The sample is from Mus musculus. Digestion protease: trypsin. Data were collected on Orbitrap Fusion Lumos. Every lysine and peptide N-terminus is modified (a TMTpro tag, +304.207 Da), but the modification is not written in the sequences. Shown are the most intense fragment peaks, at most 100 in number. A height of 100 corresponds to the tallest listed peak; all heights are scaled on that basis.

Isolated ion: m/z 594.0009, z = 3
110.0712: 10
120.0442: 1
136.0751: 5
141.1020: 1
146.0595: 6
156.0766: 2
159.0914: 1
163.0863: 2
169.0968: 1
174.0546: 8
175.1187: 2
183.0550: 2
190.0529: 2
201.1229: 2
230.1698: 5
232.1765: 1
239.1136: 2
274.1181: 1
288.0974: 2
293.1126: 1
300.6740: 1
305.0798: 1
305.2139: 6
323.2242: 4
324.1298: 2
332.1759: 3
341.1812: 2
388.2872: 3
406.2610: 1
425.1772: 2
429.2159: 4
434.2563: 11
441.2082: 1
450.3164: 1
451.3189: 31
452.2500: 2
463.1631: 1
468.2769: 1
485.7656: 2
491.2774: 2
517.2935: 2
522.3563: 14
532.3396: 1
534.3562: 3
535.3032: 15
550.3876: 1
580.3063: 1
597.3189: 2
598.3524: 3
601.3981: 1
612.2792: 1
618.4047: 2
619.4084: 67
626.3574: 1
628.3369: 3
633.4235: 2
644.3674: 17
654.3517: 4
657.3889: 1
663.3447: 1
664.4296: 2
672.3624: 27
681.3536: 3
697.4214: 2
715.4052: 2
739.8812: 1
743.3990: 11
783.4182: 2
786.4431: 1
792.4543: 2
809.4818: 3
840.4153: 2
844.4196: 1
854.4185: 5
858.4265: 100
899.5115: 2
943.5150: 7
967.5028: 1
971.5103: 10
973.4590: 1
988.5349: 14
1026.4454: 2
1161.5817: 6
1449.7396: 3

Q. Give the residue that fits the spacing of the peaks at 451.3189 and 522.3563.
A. Gap of 71.0374 observed, consistent with residue mass 71.0371 for alanine (A).

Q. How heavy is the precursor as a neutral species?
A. Computed: 1778.981 Da. Method: (m/z − 1.00728) × 3.

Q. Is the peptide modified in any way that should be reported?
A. Yep: oxidation to kynurenine on W7.

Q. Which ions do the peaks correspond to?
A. 451.3189 y1, 522.3563 y2, 619.4084 y3, 809.4818 y4, 434.2563 b1, 535.3032 b2, 672.3624 b3, 743.3990 b4, 858.4265 b5, 971.5103 b6, 1161.5817 b7, 601.3981 y3-H2O, 792.4543 y4-NH3, 517.2935 b2-H2O, 654.3517 b3-H2O, 840.4153 b5-H2O, 406.2610 a1, 644.3674 a3, 715.4052 a4, 943.5150 a6, 141.1020 int PA-CO, 169.0968 int PA, 239.1136 int TH, 324.1298 int HAD, 425.1772 int THAD, 110.0712 imm(H), 159.0914 imm(W), 305.2139 cleaved tag

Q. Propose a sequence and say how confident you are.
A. ETHADLW(kyn)PAK - 90%

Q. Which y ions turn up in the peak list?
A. y1, y2, y3 and y4.

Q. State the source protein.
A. Coatomer subunit beta' (Copb2, O55029), residues 813 to 822.

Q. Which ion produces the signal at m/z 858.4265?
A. The identity of the m/z 858.4265 peak is b5: the first 5 residues (ETHAD), charge 1+.

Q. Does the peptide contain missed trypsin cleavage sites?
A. No.